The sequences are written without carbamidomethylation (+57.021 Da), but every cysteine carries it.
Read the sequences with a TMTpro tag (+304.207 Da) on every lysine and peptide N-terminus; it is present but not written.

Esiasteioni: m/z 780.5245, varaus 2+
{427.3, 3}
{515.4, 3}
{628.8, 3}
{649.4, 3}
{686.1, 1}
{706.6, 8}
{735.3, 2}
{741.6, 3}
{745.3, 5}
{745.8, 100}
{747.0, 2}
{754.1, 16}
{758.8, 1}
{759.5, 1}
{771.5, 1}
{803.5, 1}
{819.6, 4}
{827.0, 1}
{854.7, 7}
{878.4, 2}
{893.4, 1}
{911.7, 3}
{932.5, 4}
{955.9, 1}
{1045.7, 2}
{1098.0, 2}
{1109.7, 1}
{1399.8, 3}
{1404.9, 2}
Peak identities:
649.4 y3
706.6 y4
819.6 y5
932.5 y6
1045.7 y7
515.4 b2
741.6 b4
854.7 b5
911.7 b6
1109.7 b8
Matches:
* PIIILGPTK | 0.99
Mods: only the fixed ones; Formula: C62[13C]14H132N12[15N]4O17; Monoisotopic mass: 1559.0307 Da; Matched intensity: 20%; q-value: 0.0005; Source protein: Disks large homolog 4 (Dlg4, Q62108); Residues: 536-544; Organism: Mus musculus; Precursor neutral mass: 1559.034 Da; Stretches of unproven order: P1-I2, P7-T8

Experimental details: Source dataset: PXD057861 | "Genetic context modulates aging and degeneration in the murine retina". Organism: Mus musculus. The proteins underwent trypsin digestion. Acquired on Orbitrap Eclipse with CID. Expect fragment mass errors of up to 0.5 m/z.